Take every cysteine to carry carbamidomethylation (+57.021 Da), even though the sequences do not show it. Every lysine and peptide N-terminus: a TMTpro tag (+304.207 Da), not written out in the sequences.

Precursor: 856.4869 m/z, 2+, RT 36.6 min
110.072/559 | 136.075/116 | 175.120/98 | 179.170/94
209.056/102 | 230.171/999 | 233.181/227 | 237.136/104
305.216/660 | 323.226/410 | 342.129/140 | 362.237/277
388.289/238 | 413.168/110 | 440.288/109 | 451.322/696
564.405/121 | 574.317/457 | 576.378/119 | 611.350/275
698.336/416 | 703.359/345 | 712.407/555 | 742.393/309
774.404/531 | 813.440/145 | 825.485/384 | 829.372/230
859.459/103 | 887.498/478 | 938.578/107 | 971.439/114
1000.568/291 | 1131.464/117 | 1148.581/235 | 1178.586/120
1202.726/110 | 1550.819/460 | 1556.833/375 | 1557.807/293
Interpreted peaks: 451.322 y(1) | 611.350 y(2) | 712.407 y(3) | 825.485 y(4) | 938.578 y(5) | 362.237 b(1) | 574.317 b(3) | 703.359 b(4) | 774.404 b(5) | 1000.568 b(7) | 342.129 internal PDE | 413.168 internal PDEA | 305.216 cleaved tag
Peptide: GPDEALLTCK
Conf.: very strong, 99%
Also possible: none close
Modifications: only the fixed ones
Bond coverage: 8 of 9
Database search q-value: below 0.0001
From protein: Tetratricopeptide repeat protein 7B (Ttc7b, E9Q6P5)
Residues: 598-607
Protein's organism: Mus musculus
Precursor neutral mass: 1710.959 Da
Stretches of unproven order: P2-D3

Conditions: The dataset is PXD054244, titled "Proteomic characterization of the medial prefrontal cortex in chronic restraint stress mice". The sample derives from Mus musculus. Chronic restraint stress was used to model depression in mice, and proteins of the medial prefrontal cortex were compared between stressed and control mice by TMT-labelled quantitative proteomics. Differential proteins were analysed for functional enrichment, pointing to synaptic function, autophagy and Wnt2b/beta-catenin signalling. The sample: material: medial prefrontal cortex. Digestion: trypsin. Source instrument: Orbitrap Fusion Lumos.